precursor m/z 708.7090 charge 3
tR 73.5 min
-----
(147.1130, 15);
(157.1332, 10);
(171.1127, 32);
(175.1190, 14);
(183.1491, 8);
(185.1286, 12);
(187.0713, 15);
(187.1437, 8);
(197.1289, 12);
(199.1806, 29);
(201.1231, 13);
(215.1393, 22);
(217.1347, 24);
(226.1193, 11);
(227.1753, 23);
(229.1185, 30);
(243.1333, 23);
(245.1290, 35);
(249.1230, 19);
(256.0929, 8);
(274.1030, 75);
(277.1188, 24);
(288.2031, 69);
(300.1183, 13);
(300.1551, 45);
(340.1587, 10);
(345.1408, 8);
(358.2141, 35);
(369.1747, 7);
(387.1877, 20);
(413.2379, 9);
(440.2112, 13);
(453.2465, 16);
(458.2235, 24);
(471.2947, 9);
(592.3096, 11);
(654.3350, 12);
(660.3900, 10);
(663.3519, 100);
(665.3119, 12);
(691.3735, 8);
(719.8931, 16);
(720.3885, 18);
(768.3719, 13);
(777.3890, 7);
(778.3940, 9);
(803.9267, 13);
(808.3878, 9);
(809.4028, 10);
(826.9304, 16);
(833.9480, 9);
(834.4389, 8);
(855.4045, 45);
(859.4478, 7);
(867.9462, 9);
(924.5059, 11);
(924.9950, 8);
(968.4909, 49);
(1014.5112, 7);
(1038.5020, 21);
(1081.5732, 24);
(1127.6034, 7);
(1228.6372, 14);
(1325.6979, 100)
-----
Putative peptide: SGELAVEIPFILSNHNDLR, probability 99%
Elemental formula: C94H150N26O30 | Calculated monoisotopic mass: 2123.1011 Da | Error: +1.9 ppm | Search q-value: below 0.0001 | Measured neutral mass: 2123.105 Da | Residues the ladder does not order: S1-E3, V6-E7, H15-D17
Labelled peaks:
-----
(147.1130, 15) <?>;
(157.1332, 10) <internal LA-CO>;
(171.1127, 32) <internal AV>;
(175.1190, 14) <y1>;
(183.1491, 8) <?>;
(185.1286, 12) <internal LA>;
(187.0713, 15) <internal GE>;
(187.1437, 8) <?>;
(197.1289, 12) <?>;
(199.1806, 29) <internal IL-CO>;
(201.1231, 13) <internal LS>;
(215.1393, 22) <internal EL-CO>;
(217.1347, 24) <internal PF-CO>;
(226.1193, 11) <?>;
(227.1753, 23) <internal IL>;
(229.1185, 30) <internal VE>;
(243.1333, 23) <internal EL>;
(245.1290, 35) <internal PF>;
(249.1230, 19) <?>;
(256.0929, 8) <b3-H2O>;
(274.1030, 75) <b3>;
(277.1188, 24) <?>;
(288.2031, 69) <y2>;
(300.1183, 13) <?>;
(300.1551, 45) <internal GEL>;
(340.1587, 10) <?>;
(345.1408, 8) <?>;
(358.2141, 35) <internal IPF>;
(369.1747, 7) <b4-H2O>;
(387.1877, 20) <b4>;
(413.2379, 9) <internal ELAV>;
(440.2112, 13) <b5-H2O>;
(453.2465, 16) <?>;
(458.2235, 24) <b5>;
(471.2947, 9) <internal IPFI>;
(592.3096, 11) <?>;
(654.3350, 12) <y5>;
(660.3900, 10) <?>;
(663.3519, 100) <y11++>;
(665.3119, 12) <?>;
(691.3735, 8) <?>;
(719.8931, 16) <y12++>;
(720.3885, 18) <y12++ isotope>;
(768.3719, 13) <y6>;
(777.3890, 7) <?>;
(778.3940, 9) <?>;
(803.9267, 13) <?>;
(808.3878, 9) <?>;
(809.4028, 10) <?>;
(826.9304, 16) <?>;
(833.9480, 9) <y14++>;
(834.4389, 8) <?>;
(855.4045, 45) <y7>;
(859.4478, 7) <?>;
(867.9462, 9) <?>;
(924.5059, 11) <?>;
(924.9950, 8) <?>;
(968.4909, 49) <y8>;
(1014.5112, 7) <?>;
(1038.5020, 21) <?>;
(1081.5732, 24) <y9>;
(1127.6034, 7) <?>;
(1228.6372, 14) <y10>;
(1325.6979, 100) <y11>
-----

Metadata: The sample analysed here came from Maribacter sp. MAR_2009_72. Conditions of this sample: strain: MAR_2009_72 (DSM 29384); material: cells; medium: HaHa_100V with 0.3 g/L casamino acids; treatment: galactose; dose: 2 g/L; time: harvest at OD600 0.25. Enzyme: trypsin. Acquired on Q Exactive HF with HCD.